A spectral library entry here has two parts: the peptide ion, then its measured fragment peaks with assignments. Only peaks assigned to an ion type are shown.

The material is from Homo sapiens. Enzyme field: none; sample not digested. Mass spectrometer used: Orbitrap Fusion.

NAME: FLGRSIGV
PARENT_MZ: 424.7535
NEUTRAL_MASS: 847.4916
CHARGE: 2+
86.096[227] <L/I immonium>
112.087[13] <R-NH3 immonium>
118.086[48] <y1>
120.081[670] <F immonium>
157.097[13] <y2-H2O>
173.128[27] <internal SI-CO>
175.108[59] <y2>
201.124[13] <internal SI>
214.130[18] <internal GR>
233.165[276] <a2>
261.160[94] <b2>
301.162[10] <internal GRS>
327.214[15] <internal LGR>
351.215[13] <y7++>
474.282[22] <b4>
531.326[13] <y5>
533.320[17] <a5>
561.315[31] <b5>
570.337[17] <y6-H2O>
588.347[999] <y6>
646.401[100] <a6>
674.398[106] <b6>
701.430[367] <y7>
703.422[11] <a7>
731.419[97] <b7>
848.499[843] <p>
$$$$
Reliability: confident, 99%

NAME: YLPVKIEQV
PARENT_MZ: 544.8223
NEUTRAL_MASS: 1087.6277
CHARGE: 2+
84.045[13] <E-H2O immonium>
84.081[23] <K-NH3 immonium>
86.097[94] <L/I immonium>
102.056[13] <E immonium>
136.076[185] <Y immonium>
169.135[37] <internal PV-CO>
197.130[22] <internal PV>
228.136[11] <y2-H2O>
249.162[184] <a2>
277.157[122] <b2>
325.226[28] <internal PVK>
438.312[32] <internal LPVK>
567.355[27] <internal PVKIE>
616.372[42] <y5>
695.415[54] <internal PVKIEQ>
715.442[27] <y6>
795.473[41] <y7-NH3>
812.495[999] <y7>
971.565[18] <b8>
$$$$
Reliability: confident, 99%

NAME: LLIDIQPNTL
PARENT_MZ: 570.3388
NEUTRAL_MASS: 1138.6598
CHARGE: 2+
84.043[55] <Q-NH3 immonium>
86.096[925] <L/I immonium>
101.071[31] <Q immonium>
132.102[113] <y1>
184.108[37] <internal PN-CO>
199.181[592] <a2>
201.123[99] <internal ID-CO>
212.103[189] <internal PN>
215.139[86] <y2-H2O>
216.098[43] <internal NT>
227.175[480] <b2>
229.118[116] <internal ID>
233.150[117] <y2>
242.150[79] <internal IQ>
295.140[39] <internal PNT-H2O>
313.151[155] <internal PNT>
329.182[101] <y3-H2O>
330.166[60] <y3-NH3>
340.259[52] <b3>
342.202[200] <internal LID>
357.176[62] <internal DIQ>
426.234[316] <y4-H2O>
427.219[184] <y4-NH3>
427.292[36] <a4>
444.245[999] <y4>
455.286[397] <b4>
470.260[94] <internal IDIQ>
540.374[106] <a5>
554.292[164] <y5-H2O>
555.279[57] <y5-NH3>
568.370[439] <b5>
572.304[431] <y5>
668.433[22] <a6>
696.428[844] <b6>
782.400[91] <y7-H2O>
895.487[165] <y8-H2O>
907.524[124] <b8>
913.497[89] <y8>
1008.570[449] <b9>
$$$$
Reliability: confident, 99%

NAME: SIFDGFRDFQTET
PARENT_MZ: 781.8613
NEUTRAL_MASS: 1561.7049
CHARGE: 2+
120.065[108] <y1>
120.081[343] <F immonium>
173.128[880] <a2>
201.123[258] <b2>
231.098[360] <y2-H2O>
350.156[159] <y3>
681.803[256] <y11++>
938.432[149] <b8>
1085.506[219] <b9>
1100.500[346] <y9>
1185.562[143] <a10>
1213.561[691] <b10>
1215.527[195] <y10>
1314.609[178] <b11>
1362.594[679] <y11>
1425.647[609] <b12-H2O>
1443.654[999] <b12>
$$$$
Reliability: confident, 99%

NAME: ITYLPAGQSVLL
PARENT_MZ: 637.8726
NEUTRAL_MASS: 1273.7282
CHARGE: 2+
132.102[422] <y1>
136.076[307] <Y immonium>
245.186[369] <y2>
360.193[331] <b3-H2O>
378.203[206] <b3>
463.292[116] <a4>
491.287[358] <b4>
784.455[869] <y8>
844.458[112] <b8>
913.478[130] <b9-H2O>
931.491[123] <b9>
1012.546[206] <b10-H2O>
1030.556[933] <b10>
1143.641[999] <b11>
$$$$
Reliability: confident, 99%